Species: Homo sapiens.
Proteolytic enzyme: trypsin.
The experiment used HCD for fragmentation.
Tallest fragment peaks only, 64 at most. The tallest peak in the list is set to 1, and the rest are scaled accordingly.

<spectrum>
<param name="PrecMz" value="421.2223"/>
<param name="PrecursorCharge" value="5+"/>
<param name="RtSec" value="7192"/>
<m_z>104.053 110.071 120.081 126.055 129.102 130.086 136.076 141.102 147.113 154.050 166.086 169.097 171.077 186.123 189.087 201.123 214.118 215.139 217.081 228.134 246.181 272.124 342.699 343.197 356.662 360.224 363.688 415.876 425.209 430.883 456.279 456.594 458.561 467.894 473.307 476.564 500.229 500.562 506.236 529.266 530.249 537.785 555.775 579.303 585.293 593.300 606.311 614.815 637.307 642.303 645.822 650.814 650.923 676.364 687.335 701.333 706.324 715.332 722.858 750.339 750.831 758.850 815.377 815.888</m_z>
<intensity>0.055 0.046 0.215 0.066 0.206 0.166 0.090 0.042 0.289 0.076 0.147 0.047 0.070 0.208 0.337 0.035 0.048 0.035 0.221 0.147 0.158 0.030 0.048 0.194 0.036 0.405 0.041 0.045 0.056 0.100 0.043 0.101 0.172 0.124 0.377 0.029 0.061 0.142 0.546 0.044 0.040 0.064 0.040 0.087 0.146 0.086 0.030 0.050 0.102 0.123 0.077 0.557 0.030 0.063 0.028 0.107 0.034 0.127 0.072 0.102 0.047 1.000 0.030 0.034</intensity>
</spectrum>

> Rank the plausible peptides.
  SEMARHLREYQDLLNVK | 99%

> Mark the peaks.
ion	m/z
b12²⁺	758.850
b12³⁺	506.236
y3	360.224
y4	473.307
a2	189.087
y1	147.113
b2	217.081
int. NV-CO	186.123
y1-H2O	129.102
y3-NH3	343.197
y1-NH3	130.086
y2	246.181
int. LN	228.134
b11³⁺	467.894
b11²⁺	701.333
b12-NH3²⁺	750.339
b10²⁺	637.307
Imm-Y	136.076
b10³⁺	425.209
Imm-M	104.053
int. NV	214.118
y6-NH3²⁺	342.699
Imm-H	110.071
y4-NH3	456.279
b9²⁺	555.775
b6²⁺	356.662

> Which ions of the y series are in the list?
y1, y2, y3 and y4.